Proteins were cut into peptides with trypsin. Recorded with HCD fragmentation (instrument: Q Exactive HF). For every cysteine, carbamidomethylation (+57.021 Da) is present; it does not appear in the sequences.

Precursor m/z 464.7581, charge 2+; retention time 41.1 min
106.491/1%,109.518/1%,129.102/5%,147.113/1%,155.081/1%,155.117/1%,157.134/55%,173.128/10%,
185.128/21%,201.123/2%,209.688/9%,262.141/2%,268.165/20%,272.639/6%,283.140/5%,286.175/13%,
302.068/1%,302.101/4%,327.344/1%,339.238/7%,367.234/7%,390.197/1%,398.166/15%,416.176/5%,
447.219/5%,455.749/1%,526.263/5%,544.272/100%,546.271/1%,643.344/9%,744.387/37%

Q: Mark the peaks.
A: y6 at 544.272, a2 at 157.134, y8 at 744.387, b2 at 185.128, b3-H2O at 268.165, int(PGGAD) at 398.166, b3 at 286.175, int(TV-CO) at 173.128, y7 at 643.344, b4-H2O at 367.234, y6(2+) at 272.639, y6-H2O at 526.263, int(PGGA) at 283.140, y1-H2O at 129.102, y5 at 447.219, int(TV) at 201.123, y2 at 262.141, y1 at 147.113, y4 at 390.197, precursor-H2O(2+) at 455.749, int(PG) at 155.081

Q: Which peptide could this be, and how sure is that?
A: AITVPGGADK (confidence 99%)

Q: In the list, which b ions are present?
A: b2 and b3.

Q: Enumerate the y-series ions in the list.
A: y1, y2, y4, y5, y6, y7 and y8.

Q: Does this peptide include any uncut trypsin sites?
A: No.